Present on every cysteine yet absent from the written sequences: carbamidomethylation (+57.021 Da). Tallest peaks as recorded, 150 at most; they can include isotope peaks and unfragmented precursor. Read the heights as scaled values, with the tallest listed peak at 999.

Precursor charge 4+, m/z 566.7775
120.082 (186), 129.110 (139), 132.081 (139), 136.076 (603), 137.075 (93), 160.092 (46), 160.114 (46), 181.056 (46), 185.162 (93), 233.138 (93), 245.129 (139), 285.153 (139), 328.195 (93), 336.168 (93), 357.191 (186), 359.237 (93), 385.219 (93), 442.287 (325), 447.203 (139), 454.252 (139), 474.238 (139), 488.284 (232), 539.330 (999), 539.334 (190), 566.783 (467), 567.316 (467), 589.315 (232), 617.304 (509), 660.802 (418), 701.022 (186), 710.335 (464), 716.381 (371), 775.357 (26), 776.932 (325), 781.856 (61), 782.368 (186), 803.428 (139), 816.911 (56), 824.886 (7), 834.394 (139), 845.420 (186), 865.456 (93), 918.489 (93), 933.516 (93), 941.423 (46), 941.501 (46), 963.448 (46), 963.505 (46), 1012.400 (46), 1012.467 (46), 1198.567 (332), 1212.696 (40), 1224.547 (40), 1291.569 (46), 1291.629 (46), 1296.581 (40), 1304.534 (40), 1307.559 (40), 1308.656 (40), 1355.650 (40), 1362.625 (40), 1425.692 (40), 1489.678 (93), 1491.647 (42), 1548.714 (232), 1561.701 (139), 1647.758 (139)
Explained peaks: immonium F = 120.082; immonium Y = 136.076; int. WGL = 357.191; b3 = 447.203; a5 = 589.315; b5 = 617.304; y10++ = 660.802; y17+++ = 701.022; y11++ = 710.335; b6 = 716.381; y6 = 834.394; b7 = 845.420; y12 = 1548.714; y13 = 1647.758
Suggested sequence: YPWGLVEVENDKHCDFKK (fairly high, 90%)
Mods: only the fixed ones | Precursor error: +3.4 ppm | Neutral mass: 2263.081 Da

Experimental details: The sample: organism: Schwanniomyces etchellsii; strain: CECT 11406; material: yeast cells. Cleavage enzyme: trypsin. Instrument for these spectra: TripleTOF 6600+.